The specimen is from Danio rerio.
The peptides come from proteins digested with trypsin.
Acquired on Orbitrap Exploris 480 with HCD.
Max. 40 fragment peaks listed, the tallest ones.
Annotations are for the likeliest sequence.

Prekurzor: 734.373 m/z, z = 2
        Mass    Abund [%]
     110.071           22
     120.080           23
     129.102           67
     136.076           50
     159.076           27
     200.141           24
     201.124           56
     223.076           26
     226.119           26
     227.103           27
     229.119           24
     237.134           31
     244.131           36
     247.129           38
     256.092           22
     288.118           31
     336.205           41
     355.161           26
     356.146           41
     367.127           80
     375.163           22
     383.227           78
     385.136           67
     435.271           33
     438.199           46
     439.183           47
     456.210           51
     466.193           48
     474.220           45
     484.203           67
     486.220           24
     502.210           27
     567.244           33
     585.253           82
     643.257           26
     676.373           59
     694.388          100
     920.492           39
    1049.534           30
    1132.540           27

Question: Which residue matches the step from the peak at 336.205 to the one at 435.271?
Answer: For a gap of 99.066, the match is valine (V), with residue mass 99.068.

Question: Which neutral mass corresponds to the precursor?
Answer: 1466.731 Da [(m/z − 1.00728) × 2].

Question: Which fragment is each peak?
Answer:
694.388	b7
676.373	b7-H2O
356.146	int PEE
336.205	b3
920.492	b9
247.129	y2
435.271	b4
237.134	b2
288.118	int TAD
1049.534	b10
1132.540	y11
643.257	int PEETAD
229.119	y2-H2O
110.071	Imm-H

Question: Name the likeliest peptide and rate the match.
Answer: VHVVTGTPEETADL
Confidence: 0.99
Also possible: none

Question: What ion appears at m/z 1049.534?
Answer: m/z: 1049.534 | Ion: b10 | Description: the first 10 residues (VHVVTGTPEE), charge 1+

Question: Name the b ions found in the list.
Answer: b2, b3, b4, b7, b9 and b10.